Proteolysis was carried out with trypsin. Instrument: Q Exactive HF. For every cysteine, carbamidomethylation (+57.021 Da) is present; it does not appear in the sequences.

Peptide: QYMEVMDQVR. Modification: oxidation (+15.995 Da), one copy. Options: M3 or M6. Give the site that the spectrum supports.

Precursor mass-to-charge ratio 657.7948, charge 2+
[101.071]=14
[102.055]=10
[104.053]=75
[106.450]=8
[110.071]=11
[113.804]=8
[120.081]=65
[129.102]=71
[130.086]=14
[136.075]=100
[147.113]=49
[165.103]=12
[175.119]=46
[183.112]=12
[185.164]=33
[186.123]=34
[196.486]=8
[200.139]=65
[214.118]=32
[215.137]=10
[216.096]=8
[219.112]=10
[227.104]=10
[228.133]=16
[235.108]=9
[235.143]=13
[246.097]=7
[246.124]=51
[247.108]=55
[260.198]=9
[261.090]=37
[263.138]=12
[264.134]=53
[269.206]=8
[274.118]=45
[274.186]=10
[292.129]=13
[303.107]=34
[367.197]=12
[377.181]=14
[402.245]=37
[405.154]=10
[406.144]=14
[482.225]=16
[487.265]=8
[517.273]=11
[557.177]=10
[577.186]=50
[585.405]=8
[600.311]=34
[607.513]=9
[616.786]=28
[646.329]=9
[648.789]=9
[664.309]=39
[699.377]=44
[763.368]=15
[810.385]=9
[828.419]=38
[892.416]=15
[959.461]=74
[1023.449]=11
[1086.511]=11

Localization to M6 is in line with y5 at 664.309, y6 at 763.368 and y7 at 892.416; localization to M3 is not. The modified residue is M6: QYMEVM(ox)DQVR.

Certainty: 99%
Annotated peaks: 175.119 y1 | 274.186 y2 | 402.245 y3 | 517.273 y4 | 664.309 y5 | 763.368 y6 | 892.416 y7 | 1023.449 y8 | 292.129 b2 | 600.311 y5-CH4SO | 699.377 y6-CH4SO | 828.419 y7-CH4SO | 959.461 y8-CH4SO | 274.118 b2-H2O | 405.154 b3-H2O | 406.144 b3-NH3 | 101.071 a1 | 264.134 a2 | 648.789 precursor-H2O++ | 102.055 immonium E | 104.053 immonium M | 136.075 immonium Y